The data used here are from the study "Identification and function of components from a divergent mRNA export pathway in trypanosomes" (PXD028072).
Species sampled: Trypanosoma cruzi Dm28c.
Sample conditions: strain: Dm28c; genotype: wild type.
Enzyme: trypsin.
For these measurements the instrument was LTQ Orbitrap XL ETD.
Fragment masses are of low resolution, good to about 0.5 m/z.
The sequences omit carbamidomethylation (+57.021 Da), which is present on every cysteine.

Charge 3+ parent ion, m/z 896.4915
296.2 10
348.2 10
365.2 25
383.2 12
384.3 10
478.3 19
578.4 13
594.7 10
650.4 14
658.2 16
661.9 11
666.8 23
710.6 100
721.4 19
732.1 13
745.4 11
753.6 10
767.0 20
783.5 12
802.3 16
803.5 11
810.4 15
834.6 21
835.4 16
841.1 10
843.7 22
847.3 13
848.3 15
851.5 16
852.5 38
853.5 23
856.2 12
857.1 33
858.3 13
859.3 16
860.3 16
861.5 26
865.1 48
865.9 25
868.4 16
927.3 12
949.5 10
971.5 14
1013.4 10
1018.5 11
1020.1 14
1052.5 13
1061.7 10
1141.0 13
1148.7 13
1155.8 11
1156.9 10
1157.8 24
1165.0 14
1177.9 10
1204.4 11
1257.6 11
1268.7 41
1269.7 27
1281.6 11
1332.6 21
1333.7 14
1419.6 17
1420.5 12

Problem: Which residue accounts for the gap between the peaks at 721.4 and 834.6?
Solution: Between the peaks lies a gap of 113.2, matching leucine or isoleucine (L/I), for which the residue mass is 113.1.

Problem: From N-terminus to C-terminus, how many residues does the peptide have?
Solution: Length: 26 residues.

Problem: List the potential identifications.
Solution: YVAPVNTIILAISPANTDLATSSSLR
Confidence in the match: almost certain

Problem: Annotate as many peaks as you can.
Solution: 650.4 y6; 666.8 y13++; 710.6 y14++; 721.4 y7; 745.4 b7; 753.6 b15-H2O++; 767.0 y15++; 802.3 y16++; 810.4 b16-H2O++; 834.6 y8; 859.3 y17++; 949.5 y9; 971.5 b9; 1155.8 b11; 1156.9 b11 iso1; 1177.9 y23++; 1257.6 b25++; 1268.7 b12; 1269.7 b12 iso1; 1332.6 y13; 1333.7 y13 iso1; 1419.6 y14; 1420.5 y14 iso1

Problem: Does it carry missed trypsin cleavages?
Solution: Count: 0.

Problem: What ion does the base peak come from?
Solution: m/z 710.6, ion y14++, the last 14 residues (SPANTDLATSSSLR), charge 2+.

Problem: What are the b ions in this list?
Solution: b7, b9, b11, b12 and b25.